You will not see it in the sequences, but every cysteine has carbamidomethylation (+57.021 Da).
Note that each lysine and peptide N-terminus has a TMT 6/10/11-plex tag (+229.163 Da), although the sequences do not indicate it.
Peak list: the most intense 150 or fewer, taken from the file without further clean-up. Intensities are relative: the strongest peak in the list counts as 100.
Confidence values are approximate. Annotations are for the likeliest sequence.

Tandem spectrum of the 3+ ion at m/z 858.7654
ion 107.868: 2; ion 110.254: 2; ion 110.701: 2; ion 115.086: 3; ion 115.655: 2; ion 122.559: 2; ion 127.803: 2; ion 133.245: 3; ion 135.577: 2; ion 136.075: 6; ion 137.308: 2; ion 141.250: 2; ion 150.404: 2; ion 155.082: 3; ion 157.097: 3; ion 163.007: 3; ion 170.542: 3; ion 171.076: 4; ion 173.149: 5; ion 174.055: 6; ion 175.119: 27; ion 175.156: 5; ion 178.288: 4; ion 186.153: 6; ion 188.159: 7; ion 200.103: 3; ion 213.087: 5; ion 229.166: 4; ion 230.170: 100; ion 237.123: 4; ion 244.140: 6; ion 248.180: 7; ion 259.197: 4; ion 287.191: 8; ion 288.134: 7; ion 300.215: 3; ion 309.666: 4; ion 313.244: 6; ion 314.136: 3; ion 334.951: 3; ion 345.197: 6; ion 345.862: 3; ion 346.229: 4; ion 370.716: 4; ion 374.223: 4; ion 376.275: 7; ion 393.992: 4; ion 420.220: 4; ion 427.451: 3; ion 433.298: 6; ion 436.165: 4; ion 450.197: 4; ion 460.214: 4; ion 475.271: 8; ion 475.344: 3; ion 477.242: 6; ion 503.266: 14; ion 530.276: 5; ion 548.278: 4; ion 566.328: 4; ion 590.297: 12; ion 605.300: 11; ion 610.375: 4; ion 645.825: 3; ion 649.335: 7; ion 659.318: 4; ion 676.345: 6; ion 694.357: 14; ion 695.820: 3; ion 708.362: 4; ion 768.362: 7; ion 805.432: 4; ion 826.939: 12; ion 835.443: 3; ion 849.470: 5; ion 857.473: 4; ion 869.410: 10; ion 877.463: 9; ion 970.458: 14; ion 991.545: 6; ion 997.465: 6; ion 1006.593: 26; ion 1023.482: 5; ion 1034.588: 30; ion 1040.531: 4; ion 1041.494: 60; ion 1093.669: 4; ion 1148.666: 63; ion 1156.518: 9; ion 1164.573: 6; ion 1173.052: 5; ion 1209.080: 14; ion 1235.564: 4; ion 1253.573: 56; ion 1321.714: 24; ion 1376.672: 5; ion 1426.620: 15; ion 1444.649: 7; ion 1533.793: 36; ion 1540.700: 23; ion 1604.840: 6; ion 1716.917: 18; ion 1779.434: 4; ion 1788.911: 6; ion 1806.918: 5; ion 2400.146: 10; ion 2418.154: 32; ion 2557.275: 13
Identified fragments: 175.119 y1, 420.220 y4, 477.242 y5, 548.278 y6, 605.300 y7, 768.362 y8, 869.410 y9, 970.458 y10, 1041.494 y11, 1156.518 y12, 1253.573 y13, 1540.700 y15, 287.191 b1, 374.223 b2, 503.266 b3, 590.297 b4, 1034.588 b6, 566.328 b7++, 1321.714 b8, 1533.793 b10, 1604.840 b11, 1806.918 b13, 244.140 y2-H2O, 460.214 y5-NH3, 1023.482 y11-H2O, 1235.564 y13-H2O, 1426.620 y14-NH3, 659.318 b5-H2O, 1788.911 b13-H2O, 1040.531 b16-H2O++, 259.197 a1, 346.229 a2, 475.271 a3, 1006.593 a6, 213.087 internal PD, 288.134 internal PW(kyn), 136.075 imm Y, 230.170 intact tag
Top hit: GSESSKPW(kyn)PDATTYGAGSASR 0.90
Modified residues: oxidation to kynurenine on W8
Formula: C104[13C]8H174N28[15N]2O39
Calculated mass: 2573.2764 Da
Mass error: -0.8 ppm
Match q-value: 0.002
From protein: Thyroid hormone receptor-associated protein 3 (Thrap3, Q569Z6)
Protein's organism: Mus musculus

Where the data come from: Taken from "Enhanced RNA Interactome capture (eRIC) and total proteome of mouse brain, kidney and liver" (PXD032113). Species of origin: Mus musculus. Conditions of this sample: strain: C57BL/6J; genotype: wild type. Digested with trypsin. Acquisition instrument: Orbitrap Fusion Lumos.